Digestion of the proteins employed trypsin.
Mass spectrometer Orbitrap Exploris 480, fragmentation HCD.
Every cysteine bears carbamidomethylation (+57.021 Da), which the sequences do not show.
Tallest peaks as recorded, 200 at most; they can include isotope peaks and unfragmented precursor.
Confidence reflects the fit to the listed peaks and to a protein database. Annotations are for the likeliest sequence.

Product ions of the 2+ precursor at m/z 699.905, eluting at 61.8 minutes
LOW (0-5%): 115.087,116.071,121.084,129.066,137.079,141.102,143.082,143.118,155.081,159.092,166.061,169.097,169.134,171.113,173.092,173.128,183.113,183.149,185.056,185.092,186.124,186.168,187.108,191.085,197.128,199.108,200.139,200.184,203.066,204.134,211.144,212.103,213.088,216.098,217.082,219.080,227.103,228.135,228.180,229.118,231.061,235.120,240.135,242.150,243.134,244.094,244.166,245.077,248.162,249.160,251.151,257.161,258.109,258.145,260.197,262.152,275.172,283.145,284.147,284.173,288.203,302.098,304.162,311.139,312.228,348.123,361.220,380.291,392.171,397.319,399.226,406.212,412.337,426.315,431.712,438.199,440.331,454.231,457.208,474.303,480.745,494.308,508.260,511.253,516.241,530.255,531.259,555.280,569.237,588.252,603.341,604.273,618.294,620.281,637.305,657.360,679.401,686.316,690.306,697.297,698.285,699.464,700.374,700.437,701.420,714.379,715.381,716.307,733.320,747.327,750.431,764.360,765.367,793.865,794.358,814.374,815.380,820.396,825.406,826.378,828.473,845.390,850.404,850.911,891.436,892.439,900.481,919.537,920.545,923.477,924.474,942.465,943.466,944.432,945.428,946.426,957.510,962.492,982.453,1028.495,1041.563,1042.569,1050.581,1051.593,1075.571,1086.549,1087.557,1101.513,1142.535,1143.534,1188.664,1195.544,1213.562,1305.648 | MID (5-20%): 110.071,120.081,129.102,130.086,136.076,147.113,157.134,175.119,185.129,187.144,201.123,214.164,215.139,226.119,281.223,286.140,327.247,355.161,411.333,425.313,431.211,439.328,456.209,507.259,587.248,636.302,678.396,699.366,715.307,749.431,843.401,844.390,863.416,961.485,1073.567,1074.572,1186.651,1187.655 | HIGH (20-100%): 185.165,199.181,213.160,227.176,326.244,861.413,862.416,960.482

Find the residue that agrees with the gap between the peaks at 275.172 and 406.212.
With a residue mass of 131.040, methionine (M) matches the gap of 131.040.

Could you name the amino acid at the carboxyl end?
K (lysine).

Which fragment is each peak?
129.10,y(1)-H2O
130.09,y(1)-NH3
147.11,y(1)
169.13,VP-CO internal
185.17,a(2)
186.17,a(2) M+1
197.13,VP internal
199.18,LI-CO internal
200.18,LI-CO internal M+1
213.16,b(2)
214.16,b(2) M+1
226.12,PQ internal
227.18,LI internal
228.18,LI internal M+1
257.16,y(2)-H2O
258.11,QE internal
258.15,y(2)-NH3
275.17,y(2)
326.24,b(3)
327.25,b(3) M+1
355.16,PQE internal
406.21,y(3)
411.33,a(4)
412.34,a(4) M+1
425.31,VLIV internal
426.32,VLIV internal M+1
431.21,y(7) 2+
431.71,y(7) 2+ M+1
439.33,b(4)
440.33,b(4) M+1
454.23,VPQE internal
456.21,PQET internal
457.21,PQET internal M+1
480.75,y(8) 2+
507.26,y(4)
508.26,y(4) M+1
587.25,PQETM internal
588.25,PQETM internal M+1
618.29,y(5)-H2O
636.30,y(5)
637.31,y(5) M+1
715.31,PQETMQ internal
716.31,PQETMQ internal M+1
764.36,y(6)
765.37,y(6) M+1
843.40,y(7)-H2O
844.39,y(7)-NH3
845.39,y(7)-NH3 M+1
861.41,y(7)
862.42,y(7) M+1
863.42,y(7) M+2
942.47,y(8)-H2O
943.47,y(8)-H2O M+1
960.48,y(8)
961.49,y(8) M+1
962.49,y(8) M+2
1073.57,y(9)
1074.57,y(9) M+1
1075.57,y(9) M+2
1186.65,y(10)
1187.66,y(10) M+1
1188.66,y(10) M+2

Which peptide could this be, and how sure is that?
IVLIVPQETMQK, probability 0.99

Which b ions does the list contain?
b2, b3 and b4.

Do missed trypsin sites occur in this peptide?
None.